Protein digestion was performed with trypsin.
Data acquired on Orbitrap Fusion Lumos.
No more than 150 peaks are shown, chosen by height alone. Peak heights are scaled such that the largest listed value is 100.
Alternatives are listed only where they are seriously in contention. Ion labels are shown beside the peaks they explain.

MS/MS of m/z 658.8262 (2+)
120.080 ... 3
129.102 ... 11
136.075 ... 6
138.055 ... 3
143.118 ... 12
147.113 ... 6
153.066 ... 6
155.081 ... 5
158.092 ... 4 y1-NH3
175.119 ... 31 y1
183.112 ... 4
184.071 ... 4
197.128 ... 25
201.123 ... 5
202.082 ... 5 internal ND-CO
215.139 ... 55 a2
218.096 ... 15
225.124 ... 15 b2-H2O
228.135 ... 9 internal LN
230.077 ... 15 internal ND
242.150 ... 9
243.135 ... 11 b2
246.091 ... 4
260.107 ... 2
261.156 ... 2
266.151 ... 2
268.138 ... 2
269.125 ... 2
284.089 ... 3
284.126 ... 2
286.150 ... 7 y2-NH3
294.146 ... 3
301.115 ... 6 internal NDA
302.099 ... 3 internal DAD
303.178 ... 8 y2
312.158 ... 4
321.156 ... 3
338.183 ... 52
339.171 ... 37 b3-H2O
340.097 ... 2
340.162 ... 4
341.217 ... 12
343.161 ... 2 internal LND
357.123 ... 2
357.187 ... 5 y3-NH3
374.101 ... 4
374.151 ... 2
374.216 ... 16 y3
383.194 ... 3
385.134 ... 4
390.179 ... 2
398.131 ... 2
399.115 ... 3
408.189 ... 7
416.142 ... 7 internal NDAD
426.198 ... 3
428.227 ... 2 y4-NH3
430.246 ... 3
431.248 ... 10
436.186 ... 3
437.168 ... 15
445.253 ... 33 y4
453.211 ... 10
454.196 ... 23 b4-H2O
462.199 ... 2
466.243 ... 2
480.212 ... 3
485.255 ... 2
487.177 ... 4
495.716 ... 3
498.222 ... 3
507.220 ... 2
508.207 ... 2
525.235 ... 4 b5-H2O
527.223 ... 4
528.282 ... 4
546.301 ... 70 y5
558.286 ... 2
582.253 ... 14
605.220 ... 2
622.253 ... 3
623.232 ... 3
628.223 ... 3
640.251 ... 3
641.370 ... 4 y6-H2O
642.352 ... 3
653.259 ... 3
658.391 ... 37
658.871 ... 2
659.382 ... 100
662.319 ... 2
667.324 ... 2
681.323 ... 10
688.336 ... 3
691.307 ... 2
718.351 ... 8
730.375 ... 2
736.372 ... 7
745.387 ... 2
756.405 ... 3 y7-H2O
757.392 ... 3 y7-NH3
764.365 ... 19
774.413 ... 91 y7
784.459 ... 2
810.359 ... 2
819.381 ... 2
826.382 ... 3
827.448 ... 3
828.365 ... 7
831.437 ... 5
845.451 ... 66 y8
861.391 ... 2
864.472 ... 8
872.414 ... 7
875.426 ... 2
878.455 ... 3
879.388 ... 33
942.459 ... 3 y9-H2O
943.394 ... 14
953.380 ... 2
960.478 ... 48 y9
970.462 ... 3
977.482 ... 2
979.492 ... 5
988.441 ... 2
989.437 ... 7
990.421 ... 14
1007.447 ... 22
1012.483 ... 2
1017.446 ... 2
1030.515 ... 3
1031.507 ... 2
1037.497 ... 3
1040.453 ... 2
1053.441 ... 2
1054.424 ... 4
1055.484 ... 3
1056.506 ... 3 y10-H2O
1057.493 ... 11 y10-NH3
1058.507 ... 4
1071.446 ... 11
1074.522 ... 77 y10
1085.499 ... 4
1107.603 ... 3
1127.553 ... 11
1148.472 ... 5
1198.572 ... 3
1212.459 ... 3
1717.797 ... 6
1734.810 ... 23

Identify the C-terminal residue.
R, arginine.

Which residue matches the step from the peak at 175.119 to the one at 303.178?
The gap is 128.059, which matches glutamine (Q), residue mass 128.059.

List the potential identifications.
ELNDADLTAAQR
ID confidence: high
Not ruled out: -
Further peaks fit a co-eluting peptide: NMQDM[+15.9949]VEDYR [z=2] - b2 246.09, y2 338.18, b3 374.15, y3 453.21, y4 582.25, y5 681.32, y8 1071.45